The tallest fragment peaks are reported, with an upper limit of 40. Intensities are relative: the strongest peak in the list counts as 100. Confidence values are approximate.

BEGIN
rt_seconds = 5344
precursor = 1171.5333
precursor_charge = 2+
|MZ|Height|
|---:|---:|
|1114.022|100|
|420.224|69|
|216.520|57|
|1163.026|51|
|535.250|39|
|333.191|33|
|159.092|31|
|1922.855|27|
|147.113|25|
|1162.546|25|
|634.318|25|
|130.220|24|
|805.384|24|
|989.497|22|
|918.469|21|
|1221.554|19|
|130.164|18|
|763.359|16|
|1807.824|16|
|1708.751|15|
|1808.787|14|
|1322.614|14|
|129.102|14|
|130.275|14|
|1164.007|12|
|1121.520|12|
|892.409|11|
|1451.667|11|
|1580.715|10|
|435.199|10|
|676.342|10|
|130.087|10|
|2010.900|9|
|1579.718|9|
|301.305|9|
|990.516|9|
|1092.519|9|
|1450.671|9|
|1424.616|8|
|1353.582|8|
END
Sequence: DYRQLELACETQEEVDSWK
Reliability: 99%
Alternatives: none
Monoisotopic mass: 2341.0532 Da
Precursor error: -0.5 ppm
Cleavages seen: 16 of 18
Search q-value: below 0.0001
From protein: Dynamin-1 (Dnm1, P39053)
Location: 599-617
Taxon: Mus musculus
Observed mass: 2341.052 Da
Annotation: y1-H2O 129.102, y1-NH3 130.087, y1 147.113, imm(W) 159.092, y2 333.191, y3 420.224, b3 435.199, y4 535.250, y5 634.318, b5 676.342, y6 763.359, b6 805.384, y7 892.409, b7 918.469, b8 989.497, b9 1092.519, y18²⁺ 1114.022, y9 1121.520, precursor-H2O²⁺ 1162.546, precursor-NH3²⁺ 1163.026, b10 1221.554, b11 1322.614, y11 1353.582, y12 1424.616, b12 1450.671, b12+i 1451.667, b13 1579.718, b13+i 1580.715, b14 1708.751, b15 1807.824, b16 1922.855

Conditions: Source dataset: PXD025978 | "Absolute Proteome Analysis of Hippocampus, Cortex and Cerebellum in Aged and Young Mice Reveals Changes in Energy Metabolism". The sample was sourced from Mus musculus. Sample details: strain: C57BL/10J; extract: SDS lysate, MED FASP LysC and trypsin digest. Digested with trypsin. Precursors were fragmented using HCD; instrument: Q Exactive HF.